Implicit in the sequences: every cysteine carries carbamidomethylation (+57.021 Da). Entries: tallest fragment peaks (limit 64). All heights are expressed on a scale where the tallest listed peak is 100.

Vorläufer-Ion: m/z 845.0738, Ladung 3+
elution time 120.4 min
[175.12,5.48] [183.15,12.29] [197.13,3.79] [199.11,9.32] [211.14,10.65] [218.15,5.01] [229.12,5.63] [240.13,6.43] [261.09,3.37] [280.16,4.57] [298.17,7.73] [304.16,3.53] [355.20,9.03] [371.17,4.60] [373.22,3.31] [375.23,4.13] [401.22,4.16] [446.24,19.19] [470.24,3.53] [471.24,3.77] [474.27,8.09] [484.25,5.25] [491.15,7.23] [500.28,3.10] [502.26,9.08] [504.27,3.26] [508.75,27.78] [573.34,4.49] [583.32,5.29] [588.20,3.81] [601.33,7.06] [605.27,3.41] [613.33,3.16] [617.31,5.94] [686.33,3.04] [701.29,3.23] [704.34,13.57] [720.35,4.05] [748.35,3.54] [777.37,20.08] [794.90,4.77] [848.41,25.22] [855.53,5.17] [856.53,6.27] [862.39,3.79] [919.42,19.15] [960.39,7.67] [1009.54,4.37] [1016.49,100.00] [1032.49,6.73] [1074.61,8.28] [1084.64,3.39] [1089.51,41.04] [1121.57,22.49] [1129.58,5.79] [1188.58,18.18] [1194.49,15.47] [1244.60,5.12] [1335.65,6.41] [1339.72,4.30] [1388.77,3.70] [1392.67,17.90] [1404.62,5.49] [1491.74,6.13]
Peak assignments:
y1 +R: 175.12
y3 +TV: 375.23
y4 +E: 504.27
y6 +SE: 720.35
y7 +G: 777.37
y8 +A: 848.41
y10 +PA: 1016.49
y10^2+: 508.75
y11 +I: 1129.58
y13 +PI: 1339.72
b5: 605.27
b6 +V: 704.34
b10: 1194.49
b12 +PI: 1404.62
b6-H2O: 686.33
a3: 304.16
PAA internal: 240.13
SPL-H2O internal: 280.16
SPL internal: 298.17
PLC internal: 371.17
PLCV internal: 470.24
SCNE internal: 491.15
Leading candidate: FSPLCVSCNEPIIPAAGSEETVR
Probability: 99%
Close rivals: none
Modifications: only the fixed ones | Formula: C108H173N29O37S2 | Monoisotopic mass: 2532.1989 Da | Bonds covered: 11 of 22 | Source protein: Zyxin (zyx, A0A671WFN3) | Location: 551-573

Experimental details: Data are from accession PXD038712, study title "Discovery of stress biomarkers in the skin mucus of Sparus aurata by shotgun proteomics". The sample was sourced from Sparus aurata. The sample: material: skin mucus; treatment: hypoxia. Protease for the digest: trypsin. The measurements were made on Q Exactive.